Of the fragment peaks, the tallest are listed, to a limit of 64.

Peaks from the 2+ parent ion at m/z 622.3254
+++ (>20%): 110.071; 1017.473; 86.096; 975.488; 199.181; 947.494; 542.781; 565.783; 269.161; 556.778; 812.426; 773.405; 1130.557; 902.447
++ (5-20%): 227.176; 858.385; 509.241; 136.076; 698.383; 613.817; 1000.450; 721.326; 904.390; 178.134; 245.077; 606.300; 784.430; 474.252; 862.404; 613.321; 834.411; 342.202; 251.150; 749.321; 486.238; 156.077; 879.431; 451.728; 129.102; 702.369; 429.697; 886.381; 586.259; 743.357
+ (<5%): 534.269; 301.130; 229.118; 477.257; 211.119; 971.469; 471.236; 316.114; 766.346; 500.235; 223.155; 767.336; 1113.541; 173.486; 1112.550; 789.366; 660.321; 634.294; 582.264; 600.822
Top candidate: LLDEARNYHL - 99%
Mods: none; Calculated mass: 1242.6357 Da; Precursor mass error: +0.5 ppm; Intensity explained: 76%; From protein: Kelch-like protein 8 (KLHL8, Q9P2G9); Observed mass: 1242.636 Da
Explained peaks: immonium L/I at 86.096, immonium H at 110.071, immonium Y at 136.076, a(2)+ at 199.181, b(2)+ at 227.176, LD internal at 229.118, DE internal at 245.077, y(2)-H2O+ at 251.150, y(2)+ at 269.161, YH internal at 301.130, DEA internal at 316.114, b(3)+ at 342.202, y(7)++ at 451.728, y(8)-H2O++ at 500.235, y(8)++ at 509.241, b(9)++ at 556.778, y(9)++ at 565.783, p-H2O++ at 613.321, p-NH3++ at 613.817, b(6)+ at 698.383, y(5)+ at 702.369, y(6)+ at 773.405, a(7)+ at 784.430, b(7)+ at 812.426, y(7)+ at 902.447, a(8)+ at 947.494, b(8)+ at 975.488, y(8)-NH3+ at 1000.450, y(8)+ at 1017.473, b(9)+ at 1112.550, y(9)-NH3+ at 1113.541, y(9)+ at 1130.557

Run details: Derived from Homo sapiens. Sample details: run type: fraction series; strain: SK-N-MC expressing HLA-A*02:01; material: cells; health: Ewing sarcoma; treatment: interferon gamma; dose: 100 IU/mL; time: 24 h; extract: HLA class I peptides (bb7.2 immunoprecipitation); fraction: 9. The analysis was done without digesting the sample with a protease. The measurements used Orbitrap Fusion as the mass spectrometer and HCD for fragmentation.